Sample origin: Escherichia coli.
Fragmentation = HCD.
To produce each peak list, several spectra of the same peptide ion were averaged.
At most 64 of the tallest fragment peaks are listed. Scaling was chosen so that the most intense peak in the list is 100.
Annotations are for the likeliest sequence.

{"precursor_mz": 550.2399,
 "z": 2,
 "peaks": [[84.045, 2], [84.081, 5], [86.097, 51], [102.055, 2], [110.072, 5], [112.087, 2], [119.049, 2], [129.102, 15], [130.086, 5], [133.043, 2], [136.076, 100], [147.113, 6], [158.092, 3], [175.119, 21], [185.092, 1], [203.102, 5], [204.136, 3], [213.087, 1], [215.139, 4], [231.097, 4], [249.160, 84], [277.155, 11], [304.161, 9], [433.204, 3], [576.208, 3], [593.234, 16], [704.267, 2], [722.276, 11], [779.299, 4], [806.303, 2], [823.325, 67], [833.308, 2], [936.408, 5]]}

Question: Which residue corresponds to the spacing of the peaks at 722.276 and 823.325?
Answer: The residue mass of threonine (T) is 101.048, which matches the gap of 101.049.

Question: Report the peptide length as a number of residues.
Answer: It contains 8 residues.

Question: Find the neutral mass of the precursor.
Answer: 1098.465 Da. Working: subtract the proton mass 1.00728 from the m/z, then multiply by 2.

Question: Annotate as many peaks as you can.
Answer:
175.119 → y1
304.161 → y2
433.204 → y3
593.234 → y4
722.276 → y5
823.325 → y6
936.408 → y7
277.155 → b2
158.092 → y1-NH3
576.208 → y4-NH3
704.267 → y5-H2O
806.303 → y6-NH3
249.160 → a2
203.102 → internal TE-CO
213.087 → internal TE-H2O
215.139 → internal IT
231.097 → internal TE
84.045 → Imm-E-H2O
86.097 → Imm-L/I
102.055 → Imm-E
112.087 → Imm-R-NH3
133.043 → Imm-C(cam)
136.076 → Imm-Y

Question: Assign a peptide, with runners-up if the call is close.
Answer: YITEC[Carbamidomethyl]EER 99%

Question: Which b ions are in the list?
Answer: b2.

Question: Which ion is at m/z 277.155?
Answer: m/z: 277.155 | Ion: b2 | Description: the first 2 residues (YI), charge 1+

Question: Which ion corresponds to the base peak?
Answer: The identity of the m/z 136.076 peak is Imm-Y: the immonium ion of tyrosine.

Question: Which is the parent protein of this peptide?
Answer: Uncharacterized protein YcgB (ycgB, P29013), residues 156 to 163.